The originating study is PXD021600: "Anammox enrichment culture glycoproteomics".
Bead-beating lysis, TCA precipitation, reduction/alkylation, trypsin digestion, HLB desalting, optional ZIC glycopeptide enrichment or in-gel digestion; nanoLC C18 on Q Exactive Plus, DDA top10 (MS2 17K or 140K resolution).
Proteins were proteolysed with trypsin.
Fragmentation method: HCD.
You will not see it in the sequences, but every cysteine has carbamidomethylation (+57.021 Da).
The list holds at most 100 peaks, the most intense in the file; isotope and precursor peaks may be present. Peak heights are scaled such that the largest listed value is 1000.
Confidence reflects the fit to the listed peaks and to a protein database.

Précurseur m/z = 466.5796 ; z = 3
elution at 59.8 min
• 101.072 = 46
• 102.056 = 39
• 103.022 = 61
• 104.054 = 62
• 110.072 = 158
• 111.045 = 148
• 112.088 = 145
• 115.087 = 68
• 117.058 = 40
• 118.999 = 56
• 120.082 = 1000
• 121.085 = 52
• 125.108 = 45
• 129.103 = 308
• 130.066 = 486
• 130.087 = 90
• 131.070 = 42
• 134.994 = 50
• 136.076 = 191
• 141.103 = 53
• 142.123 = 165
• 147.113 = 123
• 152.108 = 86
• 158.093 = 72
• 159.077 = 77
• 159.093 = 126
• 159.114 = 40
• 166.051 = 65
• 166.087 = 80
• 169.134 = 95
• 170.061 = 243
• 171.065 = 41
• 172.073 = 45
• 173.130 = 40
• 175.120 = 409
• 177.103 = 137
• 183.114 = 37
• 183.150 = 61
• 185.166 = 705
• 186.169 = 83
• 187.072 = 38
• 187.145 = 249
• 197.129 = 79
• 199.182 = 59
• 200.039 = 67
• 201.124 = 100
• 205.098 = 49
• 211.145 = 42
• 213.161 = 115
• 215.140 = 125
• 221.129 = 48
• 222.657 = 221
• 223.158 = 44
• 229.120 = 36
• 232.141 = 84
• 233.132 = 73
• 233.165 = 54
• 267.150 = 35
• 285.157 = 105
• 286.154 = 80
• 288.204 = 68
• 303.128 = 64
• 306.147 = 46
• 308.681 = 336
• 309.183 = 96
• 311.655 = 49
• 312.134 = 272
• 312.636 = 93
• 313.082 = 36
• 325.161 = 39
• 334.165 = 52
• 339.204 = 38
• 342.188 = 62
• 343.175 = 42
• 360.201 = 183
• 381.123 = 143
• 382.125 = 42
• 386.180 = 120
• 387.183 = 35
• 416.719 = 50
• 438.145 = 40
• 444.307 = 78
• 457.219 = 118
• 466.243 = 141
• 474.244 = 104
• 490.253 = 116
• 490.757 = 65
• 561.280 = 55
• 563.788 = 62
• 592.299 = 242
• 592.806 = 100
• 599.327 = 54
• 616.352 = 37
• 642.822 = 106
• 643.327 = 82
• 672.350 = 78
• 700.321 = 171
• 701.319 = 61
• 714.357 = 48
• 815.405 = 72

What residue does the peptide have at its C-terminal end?
Arginine (R)

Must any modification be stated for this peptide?
No, there is none to report.

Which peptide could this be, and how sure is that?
{"LTGFFTDGDLRR": "near certain, 99%"}

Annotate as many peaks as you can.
[(175.120, "y1"), (444.307, "y3"), (222.657, "y3(2+)"), (616.352, "y5"), (308.681, "y5(2+)"), (416.719, "y7(2+)"), (490.253, "y8(2+)"), (563.788, "y9(2+)"), (592.299, "y10(2+)"), (642.822, "y11(2+)"), (215.140, "b2"), (158.093, "y1-17"), (599.327, "y5-17"), (714.357, "y6-17"), (815.405, "y7-17"), (197.129, "b2-18"), (187.145, "a2"), (306.147, "TGF internal"), (112.088, "immonium R-17"), (120.082, "immonium F"), (121.085, "immonium F isotope"), (223.158, "y3(2+) isotope"), (309.183, "y5(2+) isotope"), (490.757, "y8(2+) isotope"), (592.806, "y10(2+) isotope"), (643.327, "y11(2+) isotope")]

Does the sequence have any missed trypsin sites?
Yes: after R11 (1 in all).

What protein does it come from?
D-arabinose 5-phosphate isomerase (KsCSTR_19350, Q1Q2H0, Kuenenia stuttgartiensis), residues 250 to 261; it is shared, with other genes numbering 1.

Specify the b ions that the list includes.
b2.